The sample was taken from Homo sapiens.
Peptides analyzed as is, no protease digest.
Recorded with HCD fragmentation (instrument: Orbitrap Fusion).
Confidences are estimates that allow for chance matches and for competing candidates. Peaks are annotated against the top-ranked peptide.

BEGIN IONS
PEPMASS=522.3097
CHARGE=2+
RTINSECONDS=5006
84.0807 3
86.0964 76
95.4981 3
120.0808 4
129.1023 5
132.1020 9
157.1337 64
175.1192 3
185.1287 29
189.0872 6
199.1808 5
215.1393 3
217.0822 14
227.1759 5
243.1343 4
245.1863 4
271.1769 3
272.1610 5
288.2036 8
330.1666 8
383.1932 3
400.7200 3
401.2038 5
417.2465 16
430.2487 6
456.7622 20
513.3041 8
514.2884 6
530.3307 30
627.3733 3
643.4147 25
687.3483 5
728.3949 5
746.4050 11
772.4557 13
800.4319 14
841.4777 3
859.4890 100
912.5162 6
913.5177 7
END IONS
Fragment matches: 132.1020 [y1] | 288.2036 [y2] | 417.2465 [y3] | 530.3307 [y4] | 643.4147 [y5] | 772.4557 [y6] | 859.4890 [y7] | 430.2487 [y7 2+] | 185.1287 [b2] | 272.1610 [b3] | 401.2038 [b4] | 514.2884 [b5] | 627.3733 [b6] | 912.5162 [b8] | 456.7622 [b8 2+] | 271.1769 [y2-NH3] | 841.4777 [y7-H2O] | 383.1932 [b4-H2O] | 157.1337 [a2] | 513.3041 [p-H2O 2+] | 189.0872 [internal SE-CO] | 199.1808 [internal LL-CO] | 215.1393 [internal EL-CO] | 217.0822 [internal SE] | 227.1759 [internal LL] | 243.1343 [internal EL] | 330.1666 [internal ISE] | 86.0964 [Imm-L/I]
Match: AISELLERL (confident, 99%)
PTMs: none
Elemental formula: C46H82N12O15
Precursor mass error: +2.5 ppm
Matched intensity: 88%
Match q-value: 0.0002
Protein: Midasin (MDN1, Q9NU22)
Residues: 4577-4585
Organism: Homo sapiens
Neutral mass: 1042.605 Da
Order not shown by the fragments: A1-I2